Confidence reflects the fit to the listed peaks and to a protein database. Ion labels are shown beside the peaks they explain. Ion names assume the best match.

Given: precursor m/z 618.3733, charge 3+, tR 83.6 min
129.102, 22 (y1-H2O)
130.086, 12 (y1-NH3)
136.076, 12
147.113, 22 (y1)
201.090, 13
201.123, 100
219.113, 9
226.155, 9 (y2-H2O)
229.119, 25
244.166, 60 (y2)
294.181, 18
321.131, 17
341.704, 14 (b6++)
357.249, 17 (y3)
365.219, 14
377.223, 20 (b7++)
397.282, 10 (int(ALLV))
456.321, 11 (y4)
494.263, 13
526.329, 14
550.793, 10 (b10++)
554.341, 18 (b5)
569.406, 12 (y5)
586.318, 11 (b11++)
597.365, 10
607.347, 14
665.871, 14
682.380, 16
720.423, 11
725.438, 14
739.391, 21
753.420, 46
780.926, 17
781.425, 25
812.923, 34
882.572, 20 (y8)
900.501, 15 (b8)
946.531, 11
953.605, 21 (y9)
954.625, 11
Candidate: QRLGVQAFAEALLVIPK
Estimated confidence: almost certain
Mods: none
Elemental formula: C86H145N23O22
Theoretical neutral mass: 1852.0935 Da
Precursor error: +2.5 ppm
Backbone bonds with an ion: 12 of 16
Protein match: T-complex protein 1 subunit zeta (100116924, A0A7M7G7V0)
Position in protein: 433-449
Species: Nasonia vitripennis
Order not fixed by the main ion series: Q1-V5
Apparently also in the isolation window: DLFM[Oxidation]LRDPELIEAFK, 3+, precursor 618.32. Ions: b2 (229.12), y2 (294.18), y3 (365.22), y4 (494.26), y5 (607.35), y8 (946.53)

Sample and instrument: Sample source (organism): Nasonia vitripennis. Protease for the digest: trypsin. The instrument was Q Exactive HF.